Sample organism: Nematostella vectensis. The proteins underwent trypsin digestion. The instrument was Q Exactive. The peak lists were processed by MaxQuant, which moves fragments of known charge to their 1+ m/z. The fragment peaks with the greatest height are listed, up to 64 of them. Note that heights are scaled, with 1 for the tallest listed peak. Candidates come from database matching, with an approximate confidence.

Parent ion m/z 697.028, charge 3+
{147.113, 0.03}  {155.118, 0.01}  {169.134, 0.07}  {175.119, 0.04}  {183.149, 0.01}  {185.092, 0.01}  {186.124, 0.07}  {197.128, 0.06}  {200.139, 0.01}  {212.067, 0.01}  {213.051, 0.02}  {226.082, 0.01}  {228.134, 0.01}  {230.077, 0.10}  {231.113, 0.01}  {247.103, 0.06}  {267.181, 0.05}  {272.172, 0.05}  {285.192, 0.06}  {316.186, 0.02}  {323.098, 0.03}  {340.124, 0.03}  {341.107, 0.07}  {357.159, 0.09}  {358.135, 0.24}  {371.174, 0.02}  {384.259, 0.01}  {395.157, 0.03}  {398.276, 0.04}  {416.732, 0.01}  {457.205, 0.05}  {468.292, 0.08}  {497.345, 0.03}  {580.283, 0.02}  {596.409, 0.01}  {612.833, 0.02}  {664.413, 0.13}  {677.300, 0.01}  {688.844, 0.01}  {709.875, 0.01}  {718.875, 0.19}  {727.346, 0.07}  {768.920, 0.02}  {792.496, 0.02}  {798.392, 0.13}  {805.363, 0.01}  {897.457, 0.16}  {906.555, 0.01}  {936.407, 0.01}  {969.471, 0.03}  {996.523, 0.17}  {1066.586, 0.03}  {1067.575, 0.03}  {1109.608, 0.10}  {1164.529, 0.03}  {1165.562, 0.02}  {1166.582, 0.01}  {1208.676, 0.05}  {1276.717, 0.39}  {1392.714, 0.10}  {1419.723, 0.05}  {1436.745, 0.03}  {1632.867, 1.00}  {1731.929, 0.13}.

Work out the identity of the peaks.
* 175.119 = y1+ +R
* 272.172 = y2+ +P
* 186.124 = y3++ +V
* 468.292 = y4+ +P
* 664.413 = y6+ +PV
* 792.496 = y7+ +K
* 906.555 = y8+ +N
* 1066.586 = y9+ +C[Carbamidomethyl]
* 1276.717 = y11+ +PL
* 1436.745 = y12+ +C[Carbamidomethyl]
* 718.875 = y12++
* 1632.867 = y14+ +PV
* 1731.929 = y15+ +V
* 230.077 = b2+ +DN
* 358.135 = b3+ +Q
* 457.205 = b4+ +V
* 1419.723 = y12-NH3+
* 212.067 = b2-H2O+
* 213.051 = b2-NH3+
* 340.124 = b3-H2O+
* 341.107 = b3-NH3+
* 169.134 = int. VP-CO
* 197.128 = int. VP
* 200.139 = int. QV-CO
* 228.134 = int. QV
* 357.159 = int. PVC[Carbamidomethyl]
* 371.174 = int. C[Carbamidomethyl]PL

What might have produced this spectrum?
DNQVPVC[Carbamidomethyl]PLC[Carbamidomethyl]NKPVPVPR
Assignment confidence: confident, 99%
Other possibilities: none in contention

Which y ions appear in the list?
y1, y2, y3, y4, y6, y7, y8, y9, y11, y12, y14 and y15.